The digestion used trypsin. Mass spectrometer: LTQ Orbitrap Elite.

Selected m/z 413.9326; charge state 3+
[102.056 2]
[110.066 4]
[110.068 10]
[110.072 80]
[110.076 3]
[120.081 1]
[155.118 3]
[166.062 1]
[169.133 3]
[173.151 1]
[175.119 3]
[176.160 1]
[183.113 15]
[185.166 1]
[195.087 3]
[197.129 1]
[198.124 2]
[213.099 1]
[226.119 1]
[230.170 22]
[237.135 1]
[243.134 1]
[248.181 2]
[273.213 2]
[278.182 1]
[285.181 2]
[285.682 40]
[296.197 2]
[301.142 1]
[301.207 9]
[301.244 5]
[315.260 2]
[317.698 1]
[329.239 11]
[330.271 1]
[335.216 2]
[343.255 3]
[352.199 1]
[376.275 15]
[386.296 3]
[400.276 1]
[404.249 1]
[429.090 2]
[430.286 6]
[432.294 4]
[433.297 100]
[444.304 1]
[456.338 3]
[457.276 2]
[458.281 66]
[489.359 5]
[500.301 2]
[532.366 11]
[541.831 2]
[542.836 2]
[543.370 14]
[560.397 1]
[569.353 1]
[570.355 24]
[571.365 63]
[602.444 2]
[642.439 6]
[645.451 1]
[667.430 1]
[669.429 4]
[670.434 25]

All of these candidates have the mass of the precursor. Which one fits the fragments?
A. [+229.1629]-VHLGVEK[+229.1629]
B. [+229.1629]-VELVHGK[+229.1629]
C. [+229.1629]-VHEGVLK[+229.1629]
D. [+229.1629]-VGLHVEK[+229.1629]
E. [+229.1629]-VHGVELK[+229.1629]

Answer B: [+229.1629]-VELVHGK[+229.1629].

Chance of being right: 0.99
Marked peaks:
E immonium: 102.056
H immonium: 110.072
internal HG: 195.087
whole tag: 230.170
internal VH: 237.135
internal EL: 243.134
y3^2: 285.682
a1: 301.244
b1: 329.239
y4^2: 335.216
y1: 376.275
b5^2: 404.249
a2: 430.286
y2: 433.297
b2: 458.281
a3: 543.370
y3: 570.355
b3: 571.365
a4: 642.439
y4: 669.429
b4: 670.434